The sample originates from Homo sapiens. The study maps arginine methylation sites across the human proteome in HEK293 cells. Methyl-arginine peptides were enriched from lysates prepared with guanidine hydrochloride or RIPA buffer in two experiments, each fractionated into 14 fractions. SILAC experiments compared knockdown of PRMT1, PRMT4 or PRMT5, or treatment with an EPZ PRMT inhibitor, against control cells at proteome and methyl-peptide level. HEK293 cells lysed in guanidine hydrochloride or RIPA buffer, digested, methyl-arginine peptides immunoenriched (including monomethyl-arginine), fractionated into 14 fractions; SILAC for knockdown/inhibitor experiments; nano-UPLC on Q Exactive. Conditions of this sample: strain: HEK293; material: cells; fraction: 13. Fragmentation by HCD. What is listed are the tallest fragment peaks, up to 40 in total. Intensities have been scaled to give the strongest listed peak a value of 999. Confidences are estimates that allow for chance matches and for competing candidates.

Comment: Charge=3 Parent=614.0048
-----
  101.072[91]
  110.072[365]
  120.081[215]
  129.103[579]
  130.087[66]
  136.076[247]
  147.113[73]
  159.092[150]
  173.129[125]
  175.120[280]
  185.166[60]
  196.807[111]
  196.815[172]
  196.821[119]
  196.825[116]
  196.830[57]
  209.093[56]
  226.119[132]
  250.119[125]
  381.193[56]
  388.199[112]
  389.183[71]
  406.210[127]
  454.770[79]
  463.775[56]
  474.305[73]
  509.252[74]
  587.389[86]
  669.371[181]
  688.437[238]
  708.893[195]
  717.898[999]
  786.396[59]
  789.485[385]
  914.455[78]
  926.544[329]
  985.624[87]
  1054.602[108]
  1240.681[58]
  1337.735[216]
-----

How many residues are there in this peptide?
15 amino acid residues.

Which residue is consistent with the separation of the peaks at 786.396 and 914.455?
The observed gap, 128.059, agrees with the residue mass of glutamine (Q), 128.059.

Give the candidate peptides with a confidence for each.
  KNYPPWQHTTLSVLR - very high, 99%

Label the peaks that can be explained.
| m/z | ion |
|---|---|
| 101.072 | imm Q |
| 110.072 | imm H |
| 136.076 | imm Y |
| 159.092 | imm W |
| 175.120 | y1 |
| 226.119 | b2-NH3 |
| 381.193 | int PPW |
| 388.199 | b3-H2O |
| 389.183 | b3-NH3 |
| 406.210 | b3 |
| 454.770 | y8-H2O^2 |
| 463.775 | y8^2 |
| 474.305 | y4 |
| 509.252 | int PPWQ |
| 587.389 | y5 |
| 669.371 | y11^2 |
| 688.437 | y6 |
| 708.893 | y12-H2O^2 |
| 717.898 | y12^2 |
| 786.396 | b6 |
| 789.485 | y7 |
| 914.455 | b7 |
| 926.544 | y8 |
| 1054.602 | y9 |
| 1240.681 | y10 |
| 1337.735 | y11 |

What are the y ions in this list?
y1, y4, y5, y6, y7, y8, y9, y10, y11 and y12.

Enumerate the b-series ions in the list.
b3, b6 and b7.

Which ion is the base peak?
The annotation at m/z 717.898 is y12^2, which stands for the last 12 residues (PPWQHTTLSVLR), charge 2+.

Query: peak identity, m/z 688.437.
m/z 688.437 = y6; the last 6 residues (TLSVLR), charge 1+.